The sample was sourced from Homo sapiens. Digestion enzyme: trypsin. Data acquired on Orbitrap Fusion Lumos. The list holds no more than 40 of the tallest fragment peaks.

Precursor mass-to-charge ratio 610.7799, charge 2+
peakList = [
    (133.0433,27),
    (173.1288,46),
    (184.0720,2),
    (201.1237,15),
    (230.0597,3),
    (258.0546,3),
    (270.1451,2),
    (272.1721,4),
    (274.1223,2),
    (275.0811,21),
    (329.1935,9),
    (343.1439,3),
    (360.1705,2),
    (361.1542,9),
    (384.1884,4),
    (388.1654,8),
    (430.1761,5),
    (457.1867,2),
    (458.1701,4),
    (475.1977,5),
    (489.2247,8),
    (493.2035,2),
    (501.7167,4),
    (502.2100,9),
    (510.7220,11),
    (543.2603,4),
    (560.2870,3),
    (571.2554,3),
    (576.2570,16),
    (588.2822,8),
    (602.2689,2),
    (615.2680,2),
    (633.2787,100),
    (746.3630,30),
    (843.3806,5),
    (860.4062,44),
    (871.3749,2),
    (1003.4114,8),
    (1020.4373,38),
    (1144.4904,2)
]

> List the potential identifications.
SLC[Carbamidomethyl]NLGSC[Carbamidomethyl]GPR
ID confidence: confident, 99%
Alternatives: n/a

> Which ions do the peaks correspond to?
633.28 = y6 | 173.13 = a2 | 860.41 = y8 | 1020.44 = y9 | 746.36 = y7 | 133.04 = C(cam) immonium | 275.08 = int. C[Carbamidomethyl]N | 576.26 = y5 | 201.12 = b2 | 510.72 = y9^2 | 502.21 = y9-17^2 | 361.15 = b3 | 329.19 = y3 | 388.17 = int. LC[Carbamidomethyl]N | 489.22 = y4 | 588.28 = b5 | 1003.41 = y9-17 | 475.20 = b4 | 843.38 = y8-17 | 501.72 = y9-18^2 | 458.17 = b4-17 | 272.17 = y2 | 571.26 = b5-17 | 560.29 = a5 | 343.14 = b3-18 | 602.27 = precursor-17^2 | 615.27 = y6-18 | 457.19 = b4-18 | 274.12 = int. LC[Carbamidomethyl]

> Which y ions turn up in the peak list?
y2, y3, y4, y5, y6, y7, y8 and y9.

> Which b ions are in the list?
b2, b3, b4 and b5.